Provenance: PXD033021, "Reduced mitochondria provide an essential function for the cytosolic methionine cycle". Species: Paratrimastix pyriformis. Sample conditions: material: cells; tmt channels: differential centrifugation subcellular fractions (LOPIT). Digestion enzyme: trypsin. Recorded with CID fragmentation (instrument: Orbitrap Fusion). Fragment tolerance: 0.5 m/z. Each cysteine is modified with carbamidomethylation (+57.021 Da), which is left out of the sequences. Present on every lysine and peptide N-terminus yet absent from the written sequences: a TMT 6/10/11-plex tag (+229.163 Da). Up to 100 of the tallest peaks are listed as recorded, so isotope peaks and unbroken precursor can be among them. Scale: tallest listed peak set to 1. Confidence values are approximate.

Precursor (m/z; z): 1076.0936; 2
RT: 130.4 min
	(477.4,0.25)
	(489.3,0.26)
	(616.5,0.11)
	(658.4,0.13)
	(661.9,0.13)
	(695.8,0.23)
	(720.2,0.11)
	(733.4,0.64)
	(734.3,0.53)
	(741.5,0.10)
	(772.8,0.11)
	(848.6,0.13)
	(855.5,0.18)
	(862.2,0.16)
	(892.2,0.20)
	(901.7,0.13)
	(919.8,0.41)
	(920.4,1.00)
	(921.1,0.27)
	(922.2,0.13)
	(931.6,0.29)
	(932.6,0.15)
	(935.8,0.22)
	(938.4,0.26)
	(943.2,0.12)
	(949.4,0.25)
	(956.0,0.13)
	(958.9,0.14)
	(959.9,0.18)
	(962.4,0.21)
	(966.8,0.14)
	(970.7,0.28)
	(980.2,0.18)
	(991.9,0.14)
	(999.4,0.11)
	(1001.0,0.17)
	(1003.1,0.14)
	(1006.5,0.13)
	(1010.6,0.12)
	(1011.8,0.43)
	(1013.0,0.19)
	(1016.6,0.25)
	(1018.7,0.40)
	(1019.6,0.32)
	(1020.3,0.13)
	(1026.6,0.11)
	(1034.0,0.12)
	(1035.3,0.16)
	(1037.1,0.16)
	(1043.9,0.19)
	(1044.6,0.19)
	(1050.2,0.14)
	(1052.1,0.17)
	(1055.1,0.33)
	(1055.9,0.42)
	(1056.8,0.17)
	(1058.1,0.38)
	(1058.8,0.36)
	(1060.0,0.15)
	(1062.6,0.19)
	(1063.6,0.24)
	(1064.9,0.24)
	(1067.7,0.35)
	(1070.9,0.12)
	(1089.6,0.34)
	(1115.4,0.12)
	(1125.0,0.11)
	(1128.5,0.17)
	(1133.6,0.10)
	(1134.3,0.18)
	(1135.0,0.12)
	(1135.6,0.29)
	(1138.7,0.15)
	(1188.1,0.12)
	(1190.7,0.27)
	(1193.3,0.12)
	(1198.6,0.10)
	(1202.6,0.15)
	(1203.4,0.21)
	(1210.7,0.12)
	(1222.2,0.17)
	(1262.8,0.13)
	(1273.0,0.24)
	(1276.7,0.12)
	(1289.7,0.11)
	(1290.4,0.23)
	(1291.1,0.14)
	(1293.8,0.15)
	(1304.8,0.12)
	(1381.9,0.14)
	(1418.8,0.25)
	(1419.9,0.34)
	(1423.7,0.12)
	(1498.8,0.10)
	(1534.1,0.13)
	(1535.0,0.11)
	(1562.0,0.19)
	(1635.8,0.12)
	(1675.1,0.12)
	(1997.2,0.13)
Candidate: SSLTDESLAGLEEITK (99%)
Elemental formula: C87[13C]8H161N19[15N]2O34; Monoisotopic mass: 2150.1724 Da; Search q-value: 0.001; Protein match: Nucleolar protein 56 (PAPYR_10545, A0ABQ8UBD6); Residues: 1036-1051; Taxon: Paratrimastix pyriformis; Measured neutral mass: 2150.173 Da
What each peak is:
y(2)	477.4
a(3)	489.3
b(5)	733.4
y(5)	848.6
b(7)-H2O	931.6
b(7)-H2O isotope	932.6
b(7)	949.4
y(7)	1018.7
y(7) isotope	1019.6
b(8)-H2O	1044.6
b(8)	1062.6
y(8)	1089.6
b(9)	1133.6
b(10)	1190.7
y(9)	1202.6
y(10)	1289.7
y(11)	1418.8
b(13)	1562.0